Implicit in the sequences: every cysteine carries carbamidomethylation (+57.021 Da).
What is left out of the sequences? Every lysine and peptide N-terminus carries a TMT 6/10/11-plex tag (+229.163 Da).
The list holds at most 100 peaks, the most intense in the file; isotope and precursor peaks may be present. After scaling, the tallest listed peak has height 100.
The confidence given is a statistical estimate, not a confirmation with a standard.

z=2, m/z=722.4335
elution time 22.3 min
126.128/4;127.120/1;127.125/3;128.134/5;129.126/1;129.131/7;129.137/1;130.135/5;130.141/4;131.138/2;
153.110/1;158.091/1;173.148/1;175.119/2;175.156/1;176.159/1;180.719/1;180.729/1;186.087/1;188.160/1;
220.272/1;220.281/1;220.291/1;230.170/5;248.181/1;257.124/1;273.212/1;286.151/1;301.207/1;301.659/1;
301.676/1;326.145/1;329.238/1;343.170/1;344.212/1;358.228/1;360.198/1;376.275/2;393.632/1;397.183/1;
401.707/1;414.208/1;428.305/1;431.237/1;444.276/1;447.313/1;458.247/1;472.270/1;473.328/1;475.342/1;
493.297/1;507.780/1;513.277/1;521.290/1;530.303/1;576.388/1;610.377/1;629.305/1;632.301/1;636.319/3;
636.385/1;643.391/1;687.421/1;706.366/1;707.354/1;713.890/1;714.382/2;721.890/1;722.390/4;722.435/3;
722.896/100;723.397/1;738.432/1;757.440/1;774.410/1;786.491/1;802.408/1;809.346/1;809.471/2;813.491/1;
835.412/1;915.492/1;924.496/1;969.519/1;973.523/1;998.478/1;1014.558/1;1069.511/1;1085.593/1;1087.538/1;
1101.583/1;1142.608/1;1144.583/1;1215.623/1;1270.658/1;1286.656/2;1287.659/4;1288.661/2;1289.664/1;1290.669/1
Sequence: VVSQNPDVK
Estimated probability: 0.60
Observed mass: 1442.852 Da
What each peak is:
reporter 126.13
reporter 127.12
reporter 127.13
reporter 128.13
reporter 129.13
reporter 129.13
reporter 129.14
reporter 130.14
reporter 130.14
reporter 131.14
intact tag 230.17
b1 329.24
y4(2+) 344.21
y1 376.28
b2 428.31
y2 475.34
b4 643.39
y4 687.42
b5 757.44
b7 969.52

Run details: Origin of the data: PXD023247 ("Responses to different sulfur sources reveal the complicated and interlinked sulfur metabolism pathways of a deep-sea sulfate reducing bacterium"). Organism(s): Oceanidesulfovibrio marinus. Recorded for this sample: run type: fraction series; strain: CS1; material: cells. Digestion enzyme: trypsin. Note that the data were acquired on Q Exactive Plus with HCD fragmentation.